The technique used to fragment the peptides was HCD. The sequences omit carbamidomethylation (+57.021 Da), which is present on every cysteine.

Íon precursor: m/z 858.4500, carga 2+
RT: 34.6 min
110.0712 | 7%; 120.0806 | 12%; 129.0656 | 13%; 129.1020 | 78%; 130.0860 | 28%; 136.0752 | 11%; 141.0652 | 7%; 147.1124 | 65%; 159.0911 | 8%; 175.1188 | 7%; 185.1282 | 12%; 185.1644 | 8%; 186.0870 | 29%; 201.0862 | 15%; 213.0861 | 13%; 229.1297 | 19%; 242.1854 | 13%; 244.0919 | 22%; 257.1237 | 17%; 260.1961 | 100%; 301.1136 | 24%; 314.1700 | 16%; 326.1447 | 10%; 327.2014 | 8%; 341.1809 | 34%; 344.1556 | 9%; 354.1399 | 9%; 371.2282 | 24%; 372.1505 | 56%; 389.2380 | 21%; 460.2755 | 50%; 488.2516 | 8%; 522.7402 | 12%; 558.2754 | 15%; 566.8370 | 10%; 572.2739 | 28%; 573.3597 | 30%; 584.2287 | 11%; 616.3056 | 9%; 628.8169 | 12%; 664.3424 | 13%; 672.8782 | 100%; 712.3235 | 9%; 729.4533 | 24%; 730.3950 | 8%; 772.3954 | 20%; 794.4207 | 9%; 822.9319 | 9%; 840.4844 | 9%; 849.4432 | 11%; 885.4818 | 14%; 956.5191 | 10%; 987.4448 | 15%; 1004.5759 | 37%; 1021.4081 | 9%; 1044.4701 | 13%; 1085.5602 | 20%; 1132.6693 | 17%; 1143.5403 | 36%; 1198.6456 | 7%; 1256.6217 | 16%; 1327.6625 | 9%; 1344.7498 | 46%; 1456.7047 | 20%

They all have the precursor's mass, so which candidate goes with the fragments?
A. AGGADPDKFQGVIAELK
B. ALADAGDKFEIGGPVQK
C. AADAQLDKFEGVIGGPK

Final answer: A, AGGADPDKFQGVIAELK. Compare the matched b and y ions: 29 for A, 3 for B and 2 for C.

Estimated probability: 99%
Interpreted peaks: 147.11 y1 +K, 260.20 y2 +L, 389.24 y3 +E, 460.28 y4 +A, 573.36 y5 +I, 729.45 y7 +GV, 1004.58 y9 +FQ, 1132.67 y10 +K, 566.84 y10++, 1344.75 y12 +PD, 672.88 y12++, 730.40 y13++ +D, 794.42 y15++ +GA, 822.93 y16++ +G, 129.07 b2 +AG, 186.09 b3 +G, 257.12 b4 +A, 372.15 b5 +D, 584.23 b7 +PD, 712.32 b8 +K, 987.44 b10 +FQ, 1044.47 b11 +G, 522.74 b11++, 1143.54 b12 +V, 572.27 b12++, 1256.62 b13 +I, 628.82 b13++, 1327.66 b14 +A, 1456.70 b15 +E, 129.10 y1-H2O, 130.09 y1-NH3, 242.19 y2-H2O, 371.23 y3-H2O, 840.48 y8-NH3, 354.14 b5-H2O, 229.13 a4, 344.16 a5, 849.44 p-H2O++, 185.13 IA internal, 201.09 AE internal, 213.09 DP internal, 244.09 GAD internal, 301.11 GGAD internal, 314.17 IAE internal, 341.18 PDK internal, 488.25 PDKF internal, 616.31 PDKFQ internal, 120.08 Imm-F